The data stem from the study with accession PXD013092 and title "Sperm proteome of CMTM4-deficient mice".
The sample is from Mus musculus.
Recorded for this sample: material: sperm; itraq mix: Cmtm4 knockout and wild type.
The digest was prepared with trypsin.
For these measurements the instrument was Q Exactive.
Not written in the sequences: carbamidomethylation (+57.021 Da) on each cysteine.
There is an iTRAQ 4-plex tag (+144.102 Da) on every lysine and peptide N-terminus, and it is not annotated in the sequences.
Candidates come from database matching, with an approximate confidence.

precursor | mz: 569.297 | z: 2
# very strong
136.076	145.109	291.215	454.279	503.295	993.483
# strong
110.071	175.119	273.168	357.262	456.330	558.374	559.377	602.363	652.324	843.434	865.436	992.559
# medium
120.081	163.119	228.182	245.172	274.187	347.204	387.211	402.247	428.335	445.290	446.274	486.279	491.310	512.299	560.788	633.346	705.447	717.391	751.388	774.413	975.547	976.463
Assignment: QNVFACVR (90%)
Monoisotopic mass: 1136.5882 Da
Bond coverage: 6 of 7
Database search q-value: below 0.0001
From protein: C-1-tetrahydrofolate synthase, cytoplasmic (Mthfd1, Q922D8)
Organism: Mus musculus
Observed mass: 1136.579 Da
Identified fragments: immonium F 120.081, tag ion 145.109, y(1) 175.119, a(1) 245.172, b(1) 273.168, y(2) 274.187, b(2) 387.211, b(3) 486.279, precursor-17^2 560.788, b(4) 633.346, y(5) 652.324, y(6) 751.388, y(7) 865.436